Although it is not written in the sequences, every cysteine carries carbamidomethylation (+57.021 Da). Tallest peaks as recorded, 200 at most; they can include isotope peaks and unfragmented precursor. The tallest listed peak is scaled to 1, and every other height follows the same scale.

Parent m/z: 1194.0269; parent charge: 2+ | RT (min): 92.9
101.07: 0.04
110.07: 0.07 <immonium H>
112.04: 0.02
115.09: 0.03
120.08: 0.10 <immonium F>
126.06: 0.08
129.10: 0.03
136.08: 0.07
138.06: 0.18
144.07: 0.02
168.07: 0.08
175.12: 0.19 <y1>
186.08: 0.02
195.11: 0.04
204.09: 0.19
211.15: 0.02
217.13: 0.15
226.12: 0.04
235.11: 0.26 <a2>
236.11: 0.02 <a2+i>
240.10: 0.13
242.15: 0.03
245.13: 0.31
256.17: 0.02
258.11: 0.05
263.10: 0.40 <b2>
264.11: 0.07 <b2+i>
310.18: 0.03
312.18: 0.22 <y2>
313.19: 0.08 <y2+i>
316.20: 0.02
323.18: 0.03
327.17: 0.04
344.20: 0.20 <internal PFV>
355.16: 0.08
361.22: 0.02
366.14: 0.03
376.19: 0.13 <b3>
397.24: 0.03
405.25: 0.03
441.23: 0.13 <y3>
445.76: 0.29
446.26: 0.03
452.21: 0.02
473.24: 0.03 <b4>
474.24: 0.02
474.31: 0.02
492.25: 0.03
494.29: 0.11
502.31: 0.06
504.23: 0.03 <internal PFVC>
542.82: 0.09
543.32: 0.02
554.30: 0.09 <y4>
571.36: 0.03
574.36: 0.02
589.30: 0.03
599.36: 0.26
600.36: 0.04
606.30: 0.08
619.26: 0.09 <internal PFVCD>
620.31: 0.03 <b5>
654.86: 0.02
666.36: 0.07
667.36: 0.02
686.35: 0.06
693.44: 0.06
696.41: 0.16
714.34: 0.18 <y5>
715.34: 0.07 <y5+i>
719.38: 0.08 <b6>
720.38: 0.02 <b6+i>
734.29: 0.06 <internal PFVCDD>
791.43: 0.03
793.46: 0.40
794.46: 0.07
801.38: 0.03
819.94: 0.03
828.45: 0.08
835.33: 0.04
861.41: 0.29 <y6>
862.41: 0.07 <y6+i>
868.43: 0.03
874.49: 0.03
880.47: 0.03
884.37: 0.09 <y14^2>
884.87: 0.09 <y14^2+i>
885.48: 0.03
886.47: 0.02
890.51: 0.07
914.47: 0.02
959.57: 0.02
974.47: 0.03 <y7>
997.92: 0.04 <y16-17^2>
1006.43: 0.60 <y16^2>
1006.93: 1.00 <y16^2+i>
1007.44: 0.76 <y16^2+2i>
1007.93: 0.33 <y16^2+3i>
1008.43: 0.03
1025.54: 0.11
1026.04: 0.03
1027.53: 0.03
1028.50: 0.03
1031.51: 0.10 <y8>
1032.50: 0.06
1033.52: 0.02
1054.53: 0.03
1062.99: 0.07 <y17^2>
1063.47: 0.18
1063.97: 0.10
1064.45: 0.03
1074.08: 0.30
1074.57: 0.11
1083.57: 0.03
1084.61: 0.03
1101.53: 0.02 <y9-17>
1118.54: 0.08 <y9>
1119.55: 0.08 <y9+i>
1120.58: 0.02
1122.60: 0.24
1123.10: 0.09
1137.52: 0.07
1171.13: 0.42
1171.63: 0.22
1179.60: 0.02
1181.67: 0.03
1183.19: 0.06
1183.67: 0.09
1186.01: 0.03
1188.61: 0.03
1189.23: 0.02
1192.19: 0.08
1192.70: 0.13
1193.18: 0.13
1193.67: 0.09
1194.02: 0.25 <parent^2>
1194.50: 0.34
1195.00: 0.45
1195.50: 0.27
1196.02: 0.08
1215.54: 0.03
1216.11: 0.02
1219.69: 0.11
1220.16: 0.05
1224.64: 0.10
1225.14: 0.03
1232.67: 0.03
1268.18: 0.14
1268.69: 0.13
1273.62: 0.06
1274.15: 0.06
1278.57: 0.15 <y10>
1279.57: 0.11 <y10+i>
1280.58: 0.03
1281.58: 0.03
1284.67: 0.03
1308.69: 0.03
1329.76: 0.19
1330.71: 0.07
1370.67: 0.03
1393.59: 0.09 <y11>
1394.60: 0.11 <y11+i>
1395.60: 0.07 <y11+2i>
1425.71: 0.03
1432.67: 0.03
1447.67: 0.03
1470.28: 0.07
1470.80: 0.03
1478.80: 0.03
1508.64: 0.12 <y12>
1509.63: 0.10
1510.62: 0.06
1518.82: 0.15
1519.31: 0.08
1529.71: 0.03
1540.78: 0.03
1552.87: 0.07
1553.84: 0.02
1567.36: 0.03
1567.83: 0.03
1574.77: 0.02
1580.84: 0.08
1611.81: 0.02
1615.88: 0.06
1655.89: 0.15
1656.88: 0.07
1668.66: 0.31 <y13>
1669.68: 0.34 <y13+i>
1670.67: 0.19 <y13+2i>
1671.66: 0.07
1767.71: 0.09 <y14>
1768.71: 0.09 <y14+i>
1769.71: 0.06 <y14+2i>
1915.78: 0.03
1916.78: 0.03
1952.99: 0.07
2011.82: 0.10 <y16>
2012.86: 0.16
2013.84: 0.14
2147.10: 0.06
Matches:
- DFLPFVCDDCSGIFCLEHR: firm
PTMs: only the fixed ones
Precursor mass error: +8.9 ppm
Matched intensity: 42%

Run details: This one is from Homo sapiens. Sample conditions: extract: whole proteome; method: triplex SILAC (light/medium/heavy), basic reversed-phase fractionation, Q Exactive; silac mix: light DMSO, medium lenalidomide 1 uM, heavy lenalidomide 10 uM; fraction: 16. The digesting enzyme was trypsin. Fragmentation = HCD.